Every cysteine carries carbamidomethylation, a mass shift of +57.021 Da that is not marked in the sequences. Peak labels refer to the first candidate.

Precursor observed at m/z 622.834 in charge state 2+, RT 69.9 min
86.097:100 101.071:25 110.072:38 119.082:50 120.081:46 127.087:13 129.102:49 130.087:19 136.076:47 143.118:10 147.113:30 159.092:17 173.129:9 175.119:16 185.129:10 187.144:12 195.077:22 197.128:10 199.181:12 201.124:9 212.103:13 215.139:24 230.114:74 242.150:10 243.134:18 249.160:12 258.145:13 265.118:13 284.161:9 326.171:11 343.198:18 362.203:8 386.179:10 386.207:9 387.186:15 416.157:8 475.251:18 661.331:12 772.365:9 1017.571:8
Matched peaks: y1+ +K at 147.113; y4+ +AQE at 475.251; y5+ +W at 661.331; b2+ +TQ at 230.114; b3+ +L at 343.198; y1-H2O+ at 129.102; y1-NH3+ at 130.087; y2-H2O+ at 258.145; y3-H2O+ at 386.207; y3-NH3+ at 387.186; y6-NH3+ at 772.365; b2-H2O+ at 212.103; b3-NH3+ at 326.171; QL internal at 242.150; imm(L/I) at 86.097; imm(Q) at 101.071; imm(W) at 159.092
Possible identities:
- TQLIQWAQEK	very high
Modified residues: none
Molecular formula: C56H89N15O17
Calculated monoisotopic mass: 1243.6561 Da
Matched intensity: 52%
Stretches of unproven order: T1-Q2, I4-Q5, A7-E9

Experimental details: The sample was sourced from Staphylococcus aureus. The sample: strain: SA191REV (sequence type 239); material: cells; medium: LB. Proteins were proteolysed with trypsin. Data acquired on Q Exactive HF.